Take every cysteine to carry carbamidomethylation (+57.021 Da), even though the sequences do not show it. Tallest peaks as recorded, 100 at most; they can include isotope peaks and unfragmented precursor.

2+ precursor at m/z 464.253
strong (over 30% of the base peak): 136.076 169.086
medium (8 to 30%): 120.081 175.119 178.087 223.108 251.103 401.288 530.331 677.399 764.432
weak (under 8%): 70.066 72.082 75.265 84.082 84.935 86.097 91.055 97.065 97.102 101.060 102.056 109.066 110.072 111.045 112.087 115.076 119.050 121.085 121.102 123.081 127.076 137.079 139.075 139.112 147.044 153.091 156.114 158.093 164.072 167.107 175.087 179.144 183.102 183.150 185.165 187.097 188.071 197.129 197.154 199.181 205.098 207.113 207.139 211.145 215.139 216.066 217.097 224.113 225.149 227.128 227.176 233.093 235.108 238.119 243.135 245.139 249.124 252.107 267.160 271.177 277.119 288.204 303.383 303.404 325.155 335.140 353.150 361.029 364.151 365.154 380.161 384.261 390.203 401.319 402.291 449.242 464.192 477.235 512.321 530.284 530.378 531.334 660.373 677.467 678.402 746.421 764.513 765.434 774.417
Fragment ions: 175.119 y(1), 288.204 y(2), 401.288 y(3), 530.331 y(4), 677.399 y(5), 764.432 y(6), 251.103 b(2), 158.093 y(1)-17, 271.177 y(2)-17, 384.261 y(3)-17, 512.321 y(4)-18, 660.373 y(5)-17, 746.421 y(6)-18, 233.093 b(2)-18, 380.161 b(3)-18, 223.108 a(2), 199.181 int(IL-28), 207.113 int(SF-28), 215.139 int(EI-28), 217.097 int(SF-18), 227.176 int(IL), 235.108 int(SF), 243.135 int(EI), 249.124 int(FE-28), 277.119 int(FE), 364.151 int(SFE), 390.203 int(FEI), 477.235 int(SFEI), 86.097 Imm-L/I, 102.056 Imm-E, 112.087 Imm-R-17, 120.081 Imm-F, 136.076 Imm-Y, 121.085 Imm-F iso1, 137.079 Imm-Y iso1, 224.113 a(2) iso1, 252.107 b(2) iso1, 365.154 int(SFE) iso1, 402.291 y(3) iso1, 531.334 y(4) iso1, 678.402 y(5) iso1, 765.434 y(6) iso1
Best candidate: YSFEILR
P(correct): 99%
Could also be: none
Chemical formula: C44H66N10O12 | Share of listed intensity explained: 71% | Neutral mass: 926.491 Da

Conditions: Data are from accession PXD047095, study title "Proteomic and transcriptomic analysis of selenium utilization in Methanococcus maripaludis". The specimen is from Methanococcus maripaludis. The study asks which genes and proteins of the methanogenic archaeon Methanococcus maripaludis respond to selenium supply. Five replicate cultures grown with selenite (culture 0) were serially passaged eight times in selenium-free medium (cultures 1 to 8), and the proteome and transcriptome of selenium-adequate and selenium-depleted cells were compared. Selenium sources and putative transporter mutants were further tested with a reporter strain. Sample details: strain: JJ (DSM 2067); genome: CP026606; material: cells; medium: McSe medium. The proteins had been digested by trypsin. Which instrument and fragmentation? Q Exactive and HCD.